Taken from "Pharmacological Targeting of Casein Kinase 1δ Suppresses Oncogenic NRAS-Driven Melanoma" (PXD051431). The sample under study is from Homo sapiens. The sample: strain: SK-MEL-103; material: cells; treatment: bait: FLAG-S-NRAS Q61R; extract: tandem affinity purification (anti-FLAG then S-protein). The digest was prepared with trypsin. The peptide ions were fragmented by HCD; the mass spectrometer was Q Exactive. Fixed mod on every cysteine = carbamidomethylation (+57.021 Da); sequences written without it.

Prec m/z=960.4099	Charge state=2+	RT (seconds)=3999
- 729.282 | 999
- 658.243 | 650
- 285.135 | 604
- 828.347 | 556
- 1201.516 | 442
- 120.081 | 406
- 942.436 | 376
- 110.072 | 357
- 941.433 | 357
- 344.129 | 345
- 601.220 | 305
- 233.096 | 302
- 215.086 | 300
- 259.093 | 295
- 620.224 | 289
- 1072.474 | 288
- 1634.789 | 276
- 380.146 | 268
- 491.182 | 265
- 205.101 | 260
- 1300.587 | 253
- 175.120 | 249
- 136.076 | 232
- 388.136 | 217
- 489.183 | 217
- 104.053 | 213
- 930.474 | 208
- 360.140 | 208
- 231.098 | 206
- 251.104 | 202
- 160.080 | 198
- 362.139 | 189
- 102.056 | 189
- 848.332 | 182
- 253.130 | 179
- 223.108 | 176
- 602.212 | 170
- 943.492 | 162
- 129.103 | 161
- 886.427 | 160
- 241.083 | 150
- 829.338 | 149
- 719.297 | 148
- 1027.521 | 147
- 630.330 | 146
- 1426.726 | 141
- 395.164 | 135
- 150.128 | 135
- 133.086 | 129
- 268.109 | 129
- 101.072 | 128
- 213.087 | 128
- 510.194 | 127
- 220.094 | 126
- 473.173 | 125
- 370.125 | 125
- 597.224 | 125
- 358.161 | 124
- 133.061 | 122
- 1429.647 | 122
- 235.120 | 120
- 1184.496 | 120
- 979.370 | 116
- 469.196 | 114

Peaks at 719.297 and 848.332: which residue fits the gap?
The spacing comes out at 129.035. That corresponds to glutamate (E), residue mass 129.043.

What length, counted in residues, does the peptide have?
Length: 17 residues.

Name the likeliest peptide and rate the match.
{"MTEEEVEMLVAGHEDSN": "99%"}

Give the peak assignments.
y1 133.061
y2 220.094
y5 601.220
y6 658.243
y7 729.282
y8 828.347
y9 941.433
y10 1072.474
y11 1201.516
y12 1300.587
b2 233.096
b3 362.139
b4 491.182
b5 620.224
b6 719.297
b7 848.332
b8 979.370
y11-17 1184.496
b2-18 215.086
b3-18 344.129
b4-18 473.173
b5-18 602.212
a2 205.101
internal-TE-18 213.087
internal-TE 231.098
internal-EE-18 241.083
internal-EE 259.093
internal-EEV 358.161
internal-TEE 360.140
internal-EEE-18 370.125
internal-EEE 388.136
internal-TEEE 489.183
Imm-E 102.056
Imm-M 104.053
Imm-H 110.072
y9 isotope 942.436